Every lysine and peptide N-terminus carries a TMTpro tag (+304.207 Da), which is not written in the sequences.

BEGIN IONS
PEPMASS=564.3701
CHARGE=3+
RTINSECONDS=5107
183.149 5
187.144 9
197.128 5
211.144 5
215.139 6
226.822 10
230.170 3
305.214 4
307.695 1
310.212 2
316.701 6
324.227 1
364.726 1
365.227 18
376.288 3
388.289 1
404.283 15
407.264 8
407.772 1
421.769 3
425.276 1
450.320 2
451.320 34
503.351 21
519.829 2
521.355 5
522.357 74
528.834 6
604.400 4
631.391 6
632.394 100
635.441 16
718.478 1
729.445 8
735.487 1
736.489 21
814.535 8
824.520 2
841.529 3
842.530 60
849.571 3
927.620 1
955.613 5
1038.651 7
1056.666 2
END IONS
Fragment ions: 451.320 is y1 | 522.357 is y2 | 635.441 is y3 | 736.489 is y4 | 849.571 is y5 | 404.283 is b1 | 503.351 is b2 | 632.394 is b3 | 729.445 is b4 | 842.530 is b5 | 955.613 is b6 | 1056.666 is b7 | 718.478 is y4-H2O | 521.355 is y7-H2O++ | 824.520 is b5-H2O | 1038.651 is b7-H2O | 376.288 is a1 | 604.400 is a3 | 814.535 is a5 | 927.620 is a6 | 183.149 is internal-PL-CO | 187.144 is internal-IT-CO | 197.128 is internal-IT-H2O | 211.144 is internal-PL | 215.139 is internal-IT | 324.227 is internal-PLI | 425.276 is internal-PLIT | 305.214 is whole tag
Rank 1: VVEPLITLAK
Match confidence: 0.99
Modifications: only the fixed ones | Precursor error: -0.3 ppm | Matched intensity: 85% | Backbone bonds with an ion: 9 of 9 | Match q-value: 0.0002 | Neutral mass: 1690.088 Da

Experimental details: The protein sample was treated with trypsin for digestion. These spectra were measured on Orbitrap Fusion Lumos.